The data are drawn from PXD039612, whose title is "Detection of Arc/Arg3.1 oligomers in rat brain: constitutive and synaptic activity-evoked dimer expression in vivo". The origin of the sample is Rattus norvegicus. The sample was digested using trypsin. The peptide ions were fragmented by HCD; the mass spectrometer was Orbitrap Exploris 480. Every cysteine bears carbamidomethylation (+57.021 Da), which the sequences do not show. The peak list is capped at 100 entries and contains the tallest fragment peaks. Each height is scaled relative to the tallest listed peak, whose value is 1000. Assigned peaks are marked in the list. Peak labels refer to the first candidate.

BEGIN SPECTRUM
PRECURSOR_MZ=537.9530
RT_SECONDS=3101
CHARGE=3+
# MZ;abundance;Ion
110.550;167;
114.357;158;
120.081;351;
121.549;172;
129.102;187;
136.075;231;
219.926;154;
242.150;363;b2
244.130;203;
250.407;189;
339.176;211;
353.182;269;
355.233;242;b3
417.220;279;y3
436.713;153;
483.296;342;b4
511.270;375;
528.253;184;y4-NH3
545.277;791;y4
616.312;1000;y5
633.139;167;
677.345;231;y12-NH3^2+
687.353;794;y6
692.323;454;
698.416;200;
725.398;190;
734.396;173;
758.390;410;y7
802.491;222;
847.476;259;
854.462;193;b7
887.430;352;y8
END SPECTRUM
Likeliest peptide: LQLQLEEAAAQNQR
Certainty: firm
PTMs: none
Molecular formula: C67H114N22O24
Theoretical neutral mass: 1610.8376 Da
Explained intensity: 54%
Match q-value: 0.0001
Neutral mass: 1610.837 Da
Stretches of unproven order: L1-Q2, L5-E6, N12-R14